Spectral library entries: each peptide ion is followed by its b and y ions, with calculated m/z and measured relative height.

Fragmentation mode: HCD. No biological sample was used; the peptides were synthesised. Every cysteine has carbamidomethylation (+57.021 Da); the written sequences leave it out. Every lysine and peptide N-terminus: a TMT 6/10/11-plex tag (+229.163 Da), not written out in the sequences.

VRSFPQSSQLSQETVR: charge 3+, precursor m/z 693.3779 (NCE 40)
175.119;100 = y1,
243.174;24 = b2^2,
274.187;19 = y2,
286.690;24 = b3^2,
329.239;13 = b1,
360.224;16 = b4^2,
375.235;41 = y3,
408.750;26 = b5^2,
472.779;47 = b6^2,
485.340;7 = b2,
504.278;21 = y4,
516.295;29 = b7^2,
559.811;29 = b8^2,
572.372;3 = b3,
623.841;76 = b9^2,
632.336;25 = y5,
680.383;27 = b10^2,
719.368;98 = y6,
723.899;22 = b11^2,
787.928;13 = b12^2,
816.493;4 = b5,
832.452;68 = y7,
852.449;10 = b13^2,
875.448;3 = y15^2,
902.973;4 = b14^2,
960.511;43 = y8,
1031.583;7 = b7,
1047.543;41 = y9,
1118.616;15 = b8,
1134.575;47 = y10,
1246.674;18 = b9,
1262.634;12 = y11,
1359.686;22 = y12,
1506.755;4 = y13,
1593.787;3 = y14

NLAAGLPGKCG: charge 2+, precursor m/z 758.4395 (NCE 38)
236.070;1 = y2,
344.213;42 = b1,
374.205;2 = y5^2,
457.297;31 = b2,
528.334;31 = b3,
593.328;5 = y3,
599.371;21 = b4,
640.908;7 = b9^2,
650.349;6 = y4,
656.393;46 = b5,
720.924;4 = b10^2,
747.402;100 = y5,
769.477;36 = b6,
860.486;7 = y6,
917.508;18 = y7,
988.545;15 = y8,
1059.582;11 = y9,
1172.666;3 = y10

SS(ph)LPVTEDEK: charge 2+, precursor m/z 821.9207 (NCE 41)
317.202;100 = b1,
484.201;6 = b2,
505.318;99 = y2,
620.345;40 = y3,
749.388;17 = y4,
850.436;31 = y5,
949.504;7 = y6,
1046.557;35 = y7

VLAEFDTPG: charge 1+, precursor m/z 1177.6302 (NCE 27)
173.092;2 = y2,
274.140;1 = y3,
329.239;16 = b1,
442.323;20 = b2,
513.360;22 = b3,
642.402;39 = b4,
789.471;22 = b5,
849.399;1 = y8,
904.498;100 = b6,
1005.545;95 = b7,
1102.598;2 = b8

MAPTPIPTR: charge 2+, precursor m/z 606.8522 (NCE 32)
175.119;63 = y1,
361.211;77 = b1,
373.219;29 = y3,
432.248;100 = b2,
583.356;20 = y5,
630.348;45 = b4,
781.457;100 = y7,
840.485;90 = b6,
852.494;63 = y8,
1038.586;20 = b8

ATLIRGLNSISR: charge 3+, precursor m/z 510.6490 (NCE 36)
175.119;100 = y1,
262.151;11 = y2,
301.207;17 = b1,
375.235;5 = y3,
392.766;8 = b5^2,
402.255;51 = b2,
421.276;4 = b6^2,
451.762;3 = y8^2,
462.267;13 = y4,
477.819;9 = b7^2,
508.304;2 = y9^2,
515.339;55 = b3

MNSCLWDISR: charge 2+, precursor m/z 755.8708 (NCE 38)
175.119;48 = y1,
262.151;11 = y2,
361.211;21 = b1,
375.235;100 = y3,
475.254;14 = b2,
490.262;9 = y4,
562.286;9 = b3,
676.341;8 = y5,
722.316;33 = b4,
789.425;6 = y6,
835.400;33 = b5,
949.456;4 = y7,
1021.480;6 = b6,
1036.488;7 = y8,
1136.507;42 = b7,
1150.531;12 = y9,
1249.591;3 = b8,
1336.623;4 = b9

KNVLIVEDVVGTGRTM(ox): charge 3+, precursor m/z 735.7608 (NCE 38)
166.053;10 = y1,
267.101;4 = y2,
294.218;5 = b1^2,
351.239;19 = b2^2,
400.773;56 = b3^2,
457.315;100 = b4^2,
480.223;2 = y4,
513.857;72 = b5^2,
563.392;28 = b6^2,
581.271;1 = y5,
587.428;4 = b1,
627.913;13 = b7^2,
638.293;13 = y6,
685.426;68 = b8^2,
701.471;5 = b2,
734.961;10 = b9^2,
737.361;10 = y7,
784.495;4 = b10^2,
800.539;5 = b3,
836.429;6 = y8,
913.624;9 = b4,
951.456;3 = y9,
1026.708;4 = b5,
1080.499;4 = y10,
1179.567;4 = y11,
1292.651;2 = y12,
1369.846;2 = b8